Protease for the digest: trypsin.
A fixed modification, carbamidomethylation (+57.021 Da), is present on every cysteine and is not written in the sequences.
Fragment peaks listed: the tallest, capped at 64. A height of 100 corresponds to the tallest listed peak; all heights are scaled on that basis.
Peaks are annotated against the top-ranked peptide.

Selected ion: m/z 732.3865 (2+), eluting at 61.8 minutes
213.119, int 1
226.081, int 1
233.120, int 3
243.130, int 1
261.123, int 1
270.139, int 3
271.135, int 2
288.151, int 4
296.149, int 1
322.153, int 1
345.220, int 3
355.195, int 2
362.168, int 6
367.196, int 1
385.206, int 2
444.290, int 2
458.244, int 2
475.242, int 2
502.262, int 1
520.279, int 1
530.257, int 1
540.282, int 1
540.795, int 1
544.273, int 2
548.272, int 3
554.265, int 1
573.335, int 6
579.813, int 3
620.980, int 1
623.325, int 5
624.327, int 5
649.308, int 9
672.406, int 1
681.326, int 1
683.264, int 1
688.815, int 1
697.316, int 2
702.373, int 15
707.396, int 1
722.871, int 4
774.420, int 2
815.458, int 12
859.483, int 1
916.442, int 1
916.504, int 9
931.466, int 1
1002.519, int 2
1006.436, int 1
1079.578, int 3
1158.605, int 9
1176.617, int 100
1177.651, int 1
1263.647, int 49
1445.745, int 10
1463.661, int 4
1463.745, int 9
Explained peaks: 345.22 is y3 +VAR, 444.29 is y4 +V, 573.34 is y5 +E, 702.37 is y6 +E, 815.46 is y7 +L, 916.50 is y8 +T, 1079.58 is y9 +Y, 540.28 is y9++, 1176.62 is y10 +P, 1263.65 is y11 +S, 288.15 is b3 +SLS, 385.21 is b4 +P, 548.27 is b5 +Y, 649.31 is b6 +T, 1158.61 is y10-H2O, 579.81 is y10-H2O++, 623.33 is y11-H2O++, 270.14 is b3-H2O, 367.20 is b4-H2O, 530.26 is b5-H2O, 243.13 is LE internal, 261.12 is PY internal, 362.17 is PYT internal
Interpretation: SLSPYTLEEVVAR
Confidence: 0.99
Other possibilities: none close
Chemical formula: C65H106N16O22
Theoretical neutral mass: 1462.7668 Da
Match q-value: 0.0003
Residues the ladder does not order: S1-L2, V11-R13